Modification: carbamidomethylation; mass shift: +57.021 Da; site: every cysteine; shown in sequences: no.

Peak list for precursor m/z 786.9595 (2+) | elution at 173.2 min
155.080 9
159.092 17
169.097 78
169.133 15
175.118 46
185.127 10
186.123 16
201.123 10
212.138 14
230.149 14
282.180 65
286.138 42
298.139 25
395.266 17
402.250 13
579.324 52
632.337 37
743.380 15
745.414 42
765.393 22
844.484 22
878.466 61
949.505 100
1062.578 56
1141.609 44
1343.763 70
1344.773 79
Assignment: TKPAILALADGSIFR
How sure: near certain
Modifications: none
Formula: C72H121N19O20
Precursor error: +0.6 ppm
Peak identities: 175.118 y1, 579.324 y5, 765.393 y7, 878.466 y8, 949.505 y9, 1062.578 y10, 1343.763 y13, 230.149 b2, 212.138 b2-18, 169.097 internal PA, 185.127 internal AI, 201.123 internal SI, 282.180 internal PAI, 395.266 internal PAIL, 1344.773 y13 13C
Likely co-fragmented peptide: GDIVAIDGKDMTPAEVLTELNR, charge 3, m/z 786.41; its peaks: 286.138 b3, 632.337 y5, 745.414 y6, 844.484 y7, 1141.609 y10

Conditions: organism=Pseudomonas aeruginosa PAO1. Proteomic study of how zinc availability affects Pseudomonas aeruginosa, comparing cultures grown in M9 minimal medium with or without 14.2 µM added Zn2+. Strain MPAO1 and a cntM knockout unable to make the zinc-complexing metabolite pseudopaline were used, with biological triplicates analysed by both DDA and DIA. Sample conditions: material: cells; medium: M9 minimal medium; time: 16 h (mid-log phase). Enzyme: trypsin. Spectrometer: Q Exactive.